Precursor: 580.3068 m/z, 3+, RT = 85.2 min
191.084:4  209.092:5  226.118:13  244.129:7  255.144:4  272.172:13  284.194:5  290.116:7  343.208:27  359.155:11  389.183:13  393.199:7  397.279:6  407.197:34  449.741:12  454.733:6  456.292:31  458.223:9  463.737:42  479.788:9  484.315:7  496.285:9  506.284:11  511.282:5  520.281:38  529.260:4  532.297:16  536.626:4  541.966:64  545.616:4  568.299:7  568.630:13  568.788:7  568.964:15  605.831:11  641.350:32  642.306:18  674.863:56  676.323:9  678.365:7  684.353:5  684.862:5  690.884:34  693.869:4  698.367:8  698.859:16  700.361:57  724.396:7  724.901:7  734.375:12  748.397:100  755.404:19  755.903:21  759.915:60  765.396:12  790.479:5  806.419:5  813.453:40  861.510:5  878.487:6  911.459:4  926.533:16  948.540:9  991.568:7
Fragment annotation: 272.172 is y2, 343.208 is y3, 456.292 is y4, 700.361 is y6, 926.533 is y8, 532.297 is y9++, 605.831 is y10++, 641.350 is y11++, 690.884 is y12++, 748.397 is y13++, 541.966 is y14+++, 244.129 is b2, 359.155 is b3, 458.223 is b4, 529.260 is b5, 676.323 is b6, 407.197 is b7++, 463.737 is b8++, 520.281 is b9++, 698.859 is b12++, 734.375 is b13++, 255.144 is y2-NH3, 226.118 is b2-H2O, 454.733 is b8-H2O++, 568.788 is b10-H2O++
Peptide call: DKDVAFHLLDEIAPR
Estimated confidence: 99%
Formula: C78H123N21O24
Calculated monoisotopic mass: 1737.9050 Da
Error: -3.7 ppm
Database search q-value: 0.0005
Measured neutral mass: 1737.899 Da

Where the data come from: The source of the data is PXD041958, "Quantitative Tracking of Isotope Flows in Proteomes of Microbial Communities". The study develops a proteomic stable isotope probing method that identifies and quantifies 15N incorporation into thousands of proteins from microbial community samples. It was validated with acid mine drainage biofilm standards of known 15N enrichment and then used to follow 15N flow from established into regrowing biofilms over time. These runs are repeat injections of one dynamic SIP sample at the first time point. Chemoautotrophic acid mine drainage biofilms grown in laboratory bioreactors with (15NH4)2SO4 as nitrogen source; whole-cell protein extract digested and analysed by LC-MS/MS on an LTQ Orbitrap Velos with Orbitrap MS2. Sample details: organism: acid mine drainage microbial community; material: biofilm; time: time point 0; setting: laboratory bioreactor, 40 °C, aerobic. enzyme=trypsin. Instrument: LTQ Orbitrap Velos, CID.